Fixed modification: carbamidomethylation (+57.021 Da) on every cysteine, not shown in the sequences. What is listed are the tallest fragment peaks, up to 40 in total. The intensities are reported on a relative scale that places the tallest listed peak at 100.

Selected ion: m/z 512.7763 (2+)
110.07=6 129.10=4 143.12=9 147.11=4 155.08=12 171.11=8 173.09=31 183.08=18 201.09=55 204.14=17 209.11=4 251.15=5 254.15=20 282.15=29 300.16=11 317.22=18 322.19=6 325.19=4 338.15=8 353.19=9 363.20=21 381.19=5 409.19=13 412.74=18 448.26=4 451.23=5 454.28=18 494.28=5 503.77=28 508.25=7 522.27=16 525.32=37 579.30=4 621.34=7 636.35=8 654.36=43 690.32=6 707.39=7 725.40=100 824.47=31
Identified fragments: 147.11 [y1], 204.14 [y2], 317.22 [y3], 454.28 [y4], 525.32 [y5], 654.36 [y6], 725.40 [y7], 363.20 [y7^2], 824.47 [y8], 412.74 [y8^2], 448.26 [y9^2], 201.09 [b2], 300.16 [b3], 129.10 [y1-18], 636.35 [y6-18], 707.39 [y7-18], 183.08 [b2-18], 282.15 [b3-18], 353.19 [b4-18], 690.32 [b7-18], 173.09 [a2], 503.77 [precursor-18^2], 143.12 [internal AV-28], 171.11 [internal AV], 209.11 [internal AH], 251.15 [internal HL], 322.19 [internal AHL], 338.15 [internal EAH], 409.19 [internal AEAH], 451.23 [internal EAHL], 110.07 [Imm-H]
Best match: EAVAEAHLGK
How sure: 0.99
Molecular formula: C44H73N13O15
Error: +3.1 ppm
Protein's organism: Homo sapiens
Precursor neutral mass: 1023.538 Da
Order taken from the database: none

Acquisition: The sample derives from Homo sapiens. Fragmentation by HCD.